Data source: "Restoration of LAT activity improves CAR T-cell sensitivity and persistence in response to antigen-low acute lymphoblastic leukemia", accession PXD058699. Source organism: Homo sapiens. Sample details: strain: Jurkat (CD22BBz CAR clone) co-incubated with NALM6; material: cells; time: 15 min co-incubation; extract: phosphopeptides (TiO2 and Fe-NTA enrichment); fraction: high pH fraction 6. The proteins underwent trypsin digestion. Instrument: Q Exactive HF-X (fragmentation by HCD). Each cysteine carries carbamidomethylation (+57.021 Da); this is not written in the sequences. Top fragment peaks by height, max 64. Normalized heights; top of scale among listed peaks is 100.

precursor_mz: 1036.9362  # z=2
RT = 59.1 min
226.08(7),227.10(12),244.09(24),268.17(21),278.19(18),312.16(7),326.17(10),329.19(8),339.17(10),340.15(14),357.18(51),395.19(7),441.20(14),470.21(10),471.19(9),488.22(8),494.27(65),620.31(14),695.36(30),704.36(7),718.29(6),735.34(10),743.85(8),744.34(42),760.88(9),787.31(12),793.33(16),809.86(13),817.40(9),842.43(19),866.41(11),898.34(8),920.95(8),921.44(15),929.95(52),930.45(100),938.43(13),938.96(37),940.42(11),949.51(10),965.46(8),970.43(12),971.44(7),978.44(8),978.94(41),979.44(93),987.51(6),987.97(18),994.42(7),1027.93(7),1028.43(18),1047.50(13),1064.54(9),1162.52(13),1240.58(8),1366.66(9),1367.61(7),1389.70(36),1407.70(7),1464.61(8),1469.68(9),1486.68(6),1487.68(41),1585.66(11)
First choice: QDIMPEVDK(+4)QS(ph)GS(ph)PESR(+6)
Confidence: 99%
Elemental formula: C71[13C]6H125[2H]4N23O37P2S | Calculated monoisotopic mass: 2071.8568 Da | Intensity explained: 39% | Protein match: Nuclear receptor coactivator 7 (NCOA7, Q8NI08) | Species: Homo sapiens | Order taken from the database: Q1-D2, P5-S11, G12-S13, P14-E15, S16-R17
Peak annotations: 226.08 -> b2-H2O, 244.09 -> b2, 268.17 -> y2, 326.17 -> PEV internal, 329.19 -> a3, 339.17 -> b3-H2O, 340.15 -> b3-NH3, 357.18 -> b3, 441.20 -> PEVD internal, 470.21 -> b4-H2O, 471.19 -> b4-NH3, 488.22 -> b4, 494.27 -> y4, 620.31 -> y6-H3PO4, 718.29 -> y6, 744.34 -> y13-H3PO4++, 787.31 -> y7-H3PO4, 793.33 -> y13++, 809.86 -> y14-H3PO4++, 866.41 -> y15-H3PO4++, 1027.93 -> precursor-H2O++, 1028.43 -> precursor-NH3++, 1162.52 -> y10-H3PO4, 1487.68 -> y13-H3PO4, 1585.66 -> y13